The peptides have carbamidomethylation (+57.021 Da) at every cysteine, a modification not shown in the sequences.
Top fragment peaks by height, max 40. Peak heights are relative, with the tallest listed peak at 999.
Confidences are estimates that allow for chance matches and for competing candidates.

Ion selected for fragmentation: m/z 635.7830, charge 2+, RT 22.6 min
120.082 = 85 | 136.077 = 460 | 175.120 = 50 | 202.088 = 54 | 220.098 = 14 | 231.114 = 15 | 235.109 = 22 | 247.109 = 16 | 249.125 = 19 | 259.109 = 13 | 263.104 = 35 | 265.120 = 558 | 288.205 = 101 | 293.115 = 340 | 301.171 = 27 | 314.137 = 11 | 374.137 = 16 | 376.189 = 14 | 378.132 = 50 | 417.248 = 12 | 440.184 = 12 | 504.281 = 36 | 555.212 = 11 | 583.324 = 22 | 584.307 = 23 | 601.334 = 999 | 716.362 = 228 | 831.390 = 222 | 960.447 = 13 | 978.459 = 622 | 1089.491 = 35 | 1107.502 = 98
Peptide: YEFDDPSEIR
Est. probability: 0.99
Modifications: none
Elemental formula: C56H79N13O21
Precursor error: +0.1 ppm
Bond coverage: 9 of 9
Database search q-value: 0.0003
Assigned peaks:
y1: 175.120
y2: 288.205
y3: 417.248
y4: 504.281
y5: 601.334
y5(2+): 301.171
y6: 716.362
y7: 831.390
y8: 978.459
y9: 1107.502
b2: 293.115
b3: 440.184
b4: 555.212
y5-18: 583.324
y5-17: 584.307
y8-18: 960.447
y9-18: 1089.491
a2: 265.120
internal-FD-28: 235.109
internal-FD: 263.104
internal-PSE: 314.137
internal-FDD: 378.132
immonium F: 120.082
immonium Y: 136.077

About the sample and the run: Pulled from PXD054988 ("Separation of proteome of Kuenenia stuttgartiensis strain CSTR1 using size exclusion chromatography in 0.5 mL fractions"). The biological source of the sample is Candidatus Kuenenia stuttgartensis. Sample conditions: run type: fraction series; strain: CSTR1; material: cell extract; extract: size exclusion fraction F3 (0.5 mL); fraction: F3. Proteins were subjected to digestion with trypsin. Acquired on Orbitrap Fusion with HCD.